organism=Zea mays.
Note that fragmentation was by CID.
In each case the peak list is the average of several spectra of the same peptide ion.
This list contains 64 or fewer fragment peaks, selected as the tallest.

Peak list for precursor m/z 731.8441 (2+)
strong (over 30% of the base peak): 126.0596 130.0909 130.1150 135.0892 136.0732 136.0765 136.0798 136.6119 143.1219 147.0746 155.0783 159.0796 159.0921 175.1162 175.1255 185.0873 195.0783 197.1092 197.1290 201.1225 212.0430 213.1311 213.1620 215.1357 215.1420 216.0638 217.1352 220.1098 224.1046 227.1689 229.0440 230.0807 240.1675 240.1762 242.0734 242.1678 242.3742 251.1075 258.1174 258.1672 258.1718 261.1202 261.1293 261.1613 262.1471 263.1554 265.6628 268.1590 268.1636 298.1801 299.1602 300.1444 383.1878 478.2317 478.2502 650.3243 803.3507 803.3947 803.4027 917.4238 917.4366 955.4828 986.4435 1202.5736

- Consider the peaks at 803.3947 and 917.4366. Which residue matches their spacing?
  Observed difference: 114.0419. Matching residue: asparagine (N). Residue mass: 114.0429.

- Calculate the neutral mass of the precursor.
  From (m/z − 1.00728) × 2 we get 1461.674 Da.

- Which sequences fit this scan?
  YPGIDNPLDDTSR (confidence 0.99)

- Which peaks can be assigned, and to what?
  136.0765 is Y immonium, 175.1162 is y1, 261.1202 is b2, 262.1471 is y2, 268.1636 is PGI internal, 300.1444 is b3-H2O, 478.2317 is y4, 650.3243 is y12 2+, 803.3947 is y7, 917.4366 is y8, 1202.5736 is y11

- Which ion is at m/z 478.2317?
  mz=478.2317; ion=y4; description=the last 4 residues (DTSR), charge 1+

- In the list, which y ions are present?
  y1, y2, y4, y7, y8, y11 and y12.

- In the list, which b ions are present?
  b2.